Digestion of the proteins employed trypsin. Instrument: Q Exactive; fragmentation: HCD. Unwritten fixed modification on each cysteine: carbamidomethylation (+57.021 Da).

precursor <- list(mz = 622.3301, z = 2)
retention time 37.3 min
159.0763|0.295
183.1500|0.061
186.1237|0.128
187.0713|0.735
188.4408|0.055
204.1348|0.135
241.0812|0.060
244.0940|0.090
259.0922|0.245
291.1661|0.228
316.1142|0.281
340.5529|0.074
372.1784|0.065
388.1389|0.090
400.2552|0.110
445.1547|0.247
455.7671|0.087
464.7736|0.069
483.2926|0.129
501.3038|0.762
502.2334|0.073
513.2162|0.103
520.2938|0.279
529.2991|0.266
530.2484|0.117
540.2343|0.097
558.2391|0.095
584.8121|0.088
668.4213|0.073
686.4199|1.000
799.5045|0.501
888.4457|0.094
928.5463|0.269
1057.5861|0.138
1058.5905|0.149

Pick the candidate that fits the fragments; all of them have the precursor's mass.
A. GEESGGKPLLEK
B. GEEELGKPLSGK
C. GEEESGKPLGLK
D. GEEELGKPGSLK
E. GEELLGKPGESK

Option B. Count the b and y ions that match: 6 for A, 15 for B, 9 for C, 13 for D and 6 for E.

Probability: 0.99
Matched peaks: 204.1348 is y2, 291.1661 is y3, 501.3038 is y5, 686.4199 is y7, 799.5045 is y8, 400.2552 is y8 2+, 928.5463 is y9, 464.7736 is y9 2+, 1057.5861 is y10, 529.2991 is y10 2+, 187.0713 is b2, 316.1142 is b3, 445.1547 is b4, 558.2391 is b5, 372.1784 is b7 2+, 186.1237 is y2-H2O, 483.2926 is y5-H2O, 455.7671 is y9-H2O 2+, 520.2938 is y10-H2O 2+, 584.8121 is y11-H2O 2+, 540.2343 is b5-H2O, 159.0763 is a2, 530.2484 is a5, 241.0812 is int. EE-H2O, 259.0922 is int. EE, 1058.5905 is y10 13C